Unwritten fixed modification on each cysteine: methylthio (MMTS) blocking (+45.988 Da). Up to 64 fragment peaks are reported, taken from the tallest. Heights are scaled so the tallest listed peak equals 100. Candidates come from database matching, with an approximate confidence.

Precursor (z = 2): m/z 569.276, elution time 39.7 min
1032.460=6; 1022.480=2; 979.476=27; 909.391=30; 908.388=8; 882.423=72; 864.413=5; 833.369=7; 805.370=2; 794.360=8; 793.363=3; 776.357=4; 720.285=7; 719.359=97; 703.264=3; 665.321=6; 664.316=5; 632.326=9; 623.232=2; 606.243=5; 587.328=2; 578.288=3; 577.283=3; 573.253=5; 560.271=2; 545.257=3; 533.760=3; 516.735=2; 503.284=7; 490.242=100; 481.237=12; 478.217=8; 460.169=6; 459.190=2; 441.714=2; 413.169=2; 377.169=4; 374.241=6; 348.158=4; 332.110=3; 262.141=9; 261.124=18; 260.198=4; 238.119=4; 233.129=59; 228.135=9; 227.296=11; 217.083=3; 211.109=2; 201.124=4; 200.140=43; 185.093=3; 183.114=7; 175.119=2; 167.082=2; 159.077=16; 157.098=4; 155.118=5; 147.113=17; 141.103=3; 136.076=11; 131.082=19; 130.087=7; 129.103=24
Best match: ASPYSEENIK
Match confidence: confident
Calculated monoisotopic mass: 1136.5350 Da; Bond coverage: 9 of 9; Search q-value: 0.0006; Precursor neutral mass: 1136.537 Da
Interpreted peaks: 147.11: y1; 260.20: y2; 374.24: y3; 503.28: y4; 632.33: y5; 719.36: y6; 882.42: y7; 441.71: y7²⁺; 979.48: y8; 490.24: y8²⁺; 533.76: y9²⁺; 159.08: b2; 129.10: y1-H2O; 130.09: y1-NH3; 864.41: y7-H2O; 481.24: y8-H2O²⁺; 238.12: b3-H2O; 131.08: a2; 228.14: a3; 560.27: p-H2O²⁺; 157.10: SP-CO internal; 167.08: SP-H2O internal; 185.09: SP internal; 217.08: SE internal; 233.13: PY-CO internal; 261.12: PY internal; 348.16: SPY internal; 460.17: SEEN internal; 606.24: PYSEE internal; 720.29: PYSEEN internal; 136.08: imm(Y)

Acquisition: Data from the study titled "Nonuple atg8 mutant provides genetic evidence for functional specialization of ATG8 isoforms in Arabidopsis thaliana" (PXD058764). The sample originates from Arabidopsis thaliana. Sample details: strain: Col-0; material: seedlings, 7-day-old; extract: streptavidin pull-down of biotinylated proteins, on-bead trypsin digest. Digestion enzyme: trypsin. The peptide ions were fragmented by HCD; the mass spectrometer was Orbitrap Exploris 480.